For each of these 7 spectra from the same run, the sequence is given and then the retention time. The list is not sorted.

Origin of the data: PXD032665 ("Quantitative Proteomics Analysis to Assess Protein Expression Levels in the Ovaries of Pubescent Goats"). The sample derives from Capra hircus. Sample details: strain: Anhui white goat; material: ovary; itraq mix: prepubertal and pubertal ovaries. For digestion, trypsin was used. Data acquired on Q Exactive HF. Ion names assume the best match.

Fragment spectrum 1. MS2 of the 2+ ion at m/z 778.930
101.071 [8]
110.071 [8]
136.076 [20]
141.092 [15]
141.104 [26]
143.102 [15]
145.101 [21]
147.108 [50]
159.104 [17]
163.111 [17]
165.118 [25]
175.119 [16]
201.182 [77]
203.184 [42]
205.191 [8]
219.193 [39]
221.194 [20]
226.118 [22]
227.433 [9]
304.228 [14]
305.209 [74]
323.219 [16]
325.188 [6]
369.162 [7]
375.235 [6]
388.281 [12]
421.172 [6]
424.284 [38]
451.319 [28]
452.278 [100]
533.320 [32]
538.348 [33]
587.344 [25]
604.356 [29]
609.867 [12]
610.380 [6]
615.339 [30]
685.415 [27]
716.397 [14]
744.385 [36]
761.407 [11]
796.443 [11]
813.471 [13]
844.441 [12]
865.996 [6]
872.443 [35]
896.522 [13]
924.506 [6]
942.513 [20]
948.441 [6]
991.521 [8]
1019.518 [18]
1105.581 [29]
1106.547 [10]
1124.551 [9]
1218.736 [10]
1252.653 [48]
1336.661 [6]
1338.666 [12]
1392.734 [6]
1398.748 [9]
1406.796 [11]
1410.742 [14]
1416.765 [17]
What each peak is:
451.319  y_1
538.348  y_2
685.415  y_3
813.471  y_4
942.513  y_5
1105.581  y_6
452.278  b_1
615.339  b_2
744.385  b_3
872.443  b_4
1019.518  b_5
1106.547  b_6
796.443  y_4-NH3
924.506  y_5-H2O
424.284  a_1
587.344  a_2
716.397  a_3
844.441  a_4
991.521  a_5
421.172  int. YEQ
101.071  immonium Q
136.076  immonium Y
305.209  tag ion
Best match: (+304.21)-FYEQFSK(+304.21) (confidence 99%)
RT: 39.8 min

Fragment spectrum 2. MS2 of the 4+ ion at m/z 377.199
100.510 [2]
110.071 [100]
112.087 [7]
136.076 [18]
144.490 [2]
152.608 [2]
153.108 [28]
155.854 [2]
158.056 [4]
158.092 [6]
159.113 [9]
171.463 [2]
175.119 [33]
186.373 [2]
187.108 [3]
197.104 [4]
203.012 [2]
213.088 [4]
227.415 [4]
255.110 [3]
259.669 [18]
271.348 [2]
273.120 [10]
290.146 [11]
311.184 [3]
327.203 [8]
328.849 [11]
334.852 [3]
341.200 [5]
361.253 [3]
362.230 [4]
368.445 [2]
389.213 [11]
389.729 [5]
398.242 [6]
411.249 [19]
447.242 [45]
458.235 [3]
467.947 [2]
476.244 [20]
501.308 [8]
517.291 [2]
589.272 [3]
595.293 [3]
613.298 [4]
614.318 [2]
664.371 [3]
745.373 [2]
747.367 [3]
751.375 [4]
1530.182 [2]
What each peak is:
175.119  y_1
290.146  y_2
389.213  y_3
476.244  y_4
613.298  y_5
362.230  b_1
259.669  b_2++
341.200  b_3++
389.729  b_4++
447.242  b_5++
158.092  y_1-NH3
273.120  y_2-NH3
458.235  y_4-H2O
595.293  y_5-H2O
501.308  b_2-NH3
664.371  b_3-NH3
159.113  int. SV-CO
187.108  int. SV
213.088  int. PD
110.071  immonium H
112.087  immonium R-NH3
136.076  immonium Y
Best match: (+304.21)-GRYPDHSVDR (confidence 99%)
RT: 17.1 min

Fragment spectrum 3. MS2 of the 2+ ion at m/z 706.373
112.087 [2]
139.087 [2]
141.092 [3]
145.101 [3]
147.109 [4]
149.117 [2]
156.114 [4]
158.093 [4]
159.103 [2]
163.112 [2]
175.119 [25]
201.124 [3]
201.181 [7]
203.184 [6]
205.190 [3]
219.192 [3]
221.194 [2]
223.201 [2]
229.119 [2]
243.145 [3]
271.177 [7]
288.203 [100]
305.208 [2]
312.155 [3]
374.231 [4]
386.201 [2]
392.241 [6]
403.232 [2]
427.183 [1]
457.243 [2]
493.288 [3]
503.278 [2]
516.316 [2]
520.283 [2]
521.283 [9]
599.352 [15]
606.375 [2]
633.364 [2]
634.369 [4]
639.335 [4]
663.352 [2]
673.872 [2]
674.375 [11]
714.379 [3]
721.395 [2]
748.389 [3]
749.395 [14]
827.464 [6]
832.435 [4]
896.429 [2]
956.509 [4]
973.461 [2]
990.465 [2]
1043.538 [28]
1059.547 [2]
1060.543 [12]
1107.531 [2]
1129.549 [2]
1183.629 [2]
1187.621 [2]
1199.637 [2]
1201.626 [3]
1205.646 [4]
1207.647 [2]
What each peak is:
175.119  y_1
288.203  y_2
403.232  y_3
516.316  y_4
663.352  y_5
392.241  b_1
521.283  b_2
634.369  b_3
749.395  b_4
896.429  b_5
158.093  y_1-NH3
271.177  y_2-NH3
386.201  y_3-NH3
599.352  y_5-CH4SO
714.379  y_6-CH4SO
827.464  y_7-CH4SO
956.509  y_8-CH4SO
503.278  b_2-H2O
832.435  b_5-CH4SO
1060.543  b_7-CH4SO
493.288  a_2
606.375  a_3
674.375  p-CH4SO++
201.124  int. LD-CO
229.119  int. LD
112.087  immonium R-NH3
Best match: (+304.21)-SELDM(+15.99)LDIR (confidence 99%)
RT: 40.1 min

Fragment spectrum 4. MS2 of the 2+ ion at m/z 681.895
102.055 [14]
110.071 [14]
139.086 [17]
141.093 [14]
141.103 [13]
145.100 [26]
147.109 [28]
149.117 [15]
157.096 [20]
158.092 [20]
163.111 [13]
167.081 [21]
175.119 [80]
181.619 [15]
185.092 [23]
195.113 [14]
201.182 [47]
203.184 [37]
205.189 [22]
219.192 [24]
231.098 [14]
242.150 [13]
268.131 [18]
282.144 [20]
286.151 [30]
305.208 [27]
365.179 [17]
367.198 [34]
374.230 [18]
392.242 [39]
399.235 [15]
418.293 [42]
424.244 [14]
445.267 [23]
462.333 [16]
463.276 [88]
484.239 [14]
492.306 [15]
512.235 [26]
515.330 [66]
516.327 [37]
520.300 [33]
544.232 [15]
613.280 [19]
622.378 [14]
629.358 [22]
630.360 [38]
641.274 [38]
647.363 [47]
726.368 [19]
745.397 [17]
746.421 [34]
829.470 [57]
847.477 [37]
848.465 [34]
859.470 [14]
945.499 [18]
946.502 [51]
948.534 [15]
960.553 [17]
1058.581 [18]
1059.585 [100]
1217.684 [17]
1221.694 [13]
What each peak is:
175.119  y_1
515.330  y_4
630.360  y_5
945.499  y_8
418.293  b_1
848.465  b_5
158.092  y_1-NH3
286.151  y_2-NH3
399.235  y_3-NH3
Best match: (+304.21)-LSLDDVLQR (confidence 99%)
RT: 47.9 min

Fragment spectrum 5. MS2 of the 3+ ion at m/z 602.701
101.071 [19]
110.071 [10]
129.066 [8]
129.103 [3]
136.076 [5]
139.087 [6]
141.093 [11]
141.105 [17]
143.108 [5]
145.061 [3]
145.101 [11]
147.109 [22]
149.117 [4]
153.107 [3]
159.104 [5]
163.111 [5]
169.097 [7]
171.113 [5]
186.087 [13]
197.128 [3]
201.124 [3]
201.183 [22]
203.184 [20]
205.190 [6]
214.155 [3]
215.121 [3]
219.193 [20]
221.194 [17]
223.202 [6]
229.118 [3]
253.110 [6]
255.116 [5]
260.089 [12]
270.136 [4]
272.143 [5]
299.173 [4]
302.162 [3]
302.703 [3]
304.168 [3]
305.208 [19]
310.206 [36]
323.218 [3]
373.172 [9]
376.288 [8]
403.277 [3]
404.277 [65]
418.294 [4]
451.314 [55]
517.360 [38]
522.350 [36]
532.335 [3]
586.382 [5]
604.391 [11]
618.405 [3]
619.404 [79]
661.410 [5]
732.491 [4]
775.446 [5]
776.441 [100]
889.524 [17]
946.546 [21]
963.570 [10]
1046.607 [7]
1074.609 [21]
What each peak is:
451.314  y_1
522.350  y_2
619.404  y_3
310.206  y_3++
732.491  y_4
404.277  b_1
517.360  b_2
604.391  b_3
661.410  b_4
776.441  b_5
889.524  b_6
946.546  b_7
1074.609  b_8
586.382  b_3-H2O
376.288  a_1
1046.607  a_8
145.061  int. SG
169.097  int. PA
171.113  int. LG
186.087  int. GQ
229.118  int. DL
260.089  int. SGD
373.172  int. LSGD
101.071  immonium Q
305.208  tag ion
Best match: (+304.21)-VLSGDLGQLPAK(+304.21) (confidence 99%)
RT: 45.1 min

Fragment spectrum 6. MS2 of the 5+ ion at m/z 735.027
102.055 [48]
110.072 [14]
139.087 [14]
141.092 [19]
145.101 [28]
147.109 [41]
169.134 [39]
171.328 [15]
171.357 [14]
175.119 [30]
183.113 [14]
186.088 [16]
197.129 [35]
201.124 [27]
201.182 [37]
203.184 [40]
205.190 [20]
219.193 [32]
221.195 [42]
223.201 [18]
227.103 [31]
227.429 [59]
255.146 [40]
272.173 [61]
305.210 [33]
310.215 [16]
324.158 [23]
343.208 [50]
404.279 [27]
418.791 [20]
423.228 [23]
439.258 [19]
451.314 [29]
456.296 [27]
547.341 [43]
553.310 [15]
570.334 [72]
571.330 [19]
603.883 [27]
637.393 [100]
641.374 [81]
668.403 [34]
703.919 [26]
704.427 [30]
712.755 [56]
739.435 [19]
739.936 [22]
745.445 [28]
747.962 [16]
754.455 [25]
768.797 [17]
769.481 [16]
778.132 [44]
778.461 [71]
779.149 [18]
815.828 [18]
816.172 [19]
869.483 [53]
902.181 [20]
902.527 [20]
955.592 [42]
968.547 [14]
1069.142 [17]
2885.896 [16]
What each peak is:
175.119  y_1
272.173  y_2
343.208  y_3
456.296  y_4
570.334  y_5
641.374  y_6
754.455  y_7
869.483  y_8
968.547  y_9
404.279  b_1
418.791  b_2++
547.341  b_4++
603.883  b_5++
668.403  b_6++
703.919  b_7++
739.435  b_8++
955.592  b_9++
637.393  b_9+++
712.755  b_11+++
778.132  b_13+++
815.828  b_14+++
255.146  y_2-NH3
439.258  y_4-NH3
553.310  y_5-NH3
169.134  int. PV-CO
186.088  int. AN
197.129  int. PV
227.103  int. PE
102.055  immonium E
305.210  tag ion
704.427  b_7++ M+1
739.936  b_8++ M+1
778.461  b_13+++ M+1
Best match: (+304.21)-VK(+304.21)EQLEAAK(+304.21)PEPVIEEVDLANLAPR (confidence 99%)
RT: 51.0 min

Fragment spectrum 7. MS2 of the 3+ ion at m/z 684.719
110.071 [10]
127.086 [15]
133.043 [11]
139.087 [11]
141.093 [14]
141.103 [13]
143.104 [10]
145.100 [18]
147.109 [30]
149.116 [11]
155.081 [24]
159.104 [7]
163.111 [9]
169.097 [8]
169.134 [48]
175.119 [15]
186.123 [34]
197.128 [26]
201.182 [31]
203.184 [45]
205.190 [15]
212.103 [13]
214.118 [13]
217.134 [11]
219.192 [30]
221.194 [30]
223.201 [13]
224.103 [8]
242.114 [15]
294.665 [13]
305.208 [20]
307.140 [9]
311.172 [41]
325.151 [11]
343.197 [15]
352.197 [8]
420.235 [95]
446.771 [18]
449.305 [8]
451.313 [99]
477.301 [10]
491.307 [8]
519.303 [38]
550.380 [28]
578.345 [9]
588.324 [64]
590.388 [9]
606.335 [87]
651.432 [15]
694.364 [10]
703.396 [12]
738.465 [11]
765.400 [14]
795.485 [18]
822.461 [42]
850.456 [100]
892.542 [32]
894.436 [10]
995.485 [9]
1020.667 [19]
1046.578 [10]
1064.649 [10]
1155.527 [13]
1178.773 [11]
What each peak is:
451.313  y_1
550.380  y_2
651.432  y_3
738.465  y_4
795.485  y_5
892.542  y_6
446.771  y_6++
420.235  b_1
519.303  b_2
606.335  b_3
703.396  b_4
850.456  b_5
1046.578  b_7
588.324  b_3-H2O
491.307  a_2
578.345  a_3
822.461  a_5
127.086  int. PG-CO
155.081  int. PG
169.134  int. PV-CO
186.123  int. VN-CO
197.128  int. PV
212.103  int. NP
214.118  int. VN
224.103  int. PGS-H2O
242.114  int. PGS
311.172  int. PVN
Best match: (+304.21)-DVSPFPVNPGSTVK(+304.21) (confidence 99%)
RT: 42.6 min